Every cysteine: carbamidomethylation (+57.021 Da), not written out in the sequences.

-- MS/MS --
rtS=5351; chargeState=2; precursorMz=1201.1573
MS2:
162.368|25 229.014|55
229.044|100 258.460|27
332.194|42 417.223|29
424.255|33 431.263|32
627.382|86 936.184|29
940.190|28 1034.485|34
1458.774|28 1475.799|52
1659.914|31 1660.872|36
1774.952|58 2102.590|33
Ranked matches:
#1 NITLSLVANPSHLEAVDPVVQGK: fairly high, 90%
PTMs: none
Calculated monoisotopic mass: 2400.3013 Da
Precursor error: -0.5 ppm
Matched intensity: 53%
Cleavages seen: 6 of 22
Protein: 2-oxoglutarate dehydrogenase-like, mitochondrial (OGDHL, Q9ULD0)
Location: 352-374
Residues the ladder does not order: N1-V7, A8-N9, P10-V16, P18-V19, Q21-K23
Annotation: 332.194 [y3], 431.263 [y4], 627.382 [y6], 1475.799 [y14], 1660.872 [y16], 1659.914 [b16], 1774.952 [b17], 1458.774 [y14-NH3], 424.255 [b4-H2O]

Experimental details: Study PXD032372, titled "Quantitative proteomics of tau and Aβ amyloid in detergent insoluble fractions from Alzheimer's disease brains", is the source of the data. Sample organism: Homo sapiens. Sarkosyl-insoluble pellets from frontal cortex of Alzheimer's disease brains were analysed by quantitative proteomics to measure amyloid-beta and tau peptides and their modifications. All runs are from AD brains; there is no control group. Conditions of this sample: material: frontal cortex; clinical group: Alzheimer's disease. The digestion used trypsin. Mass spectrometer: Orbitrap Eclipse. Fragmentation method: HCD.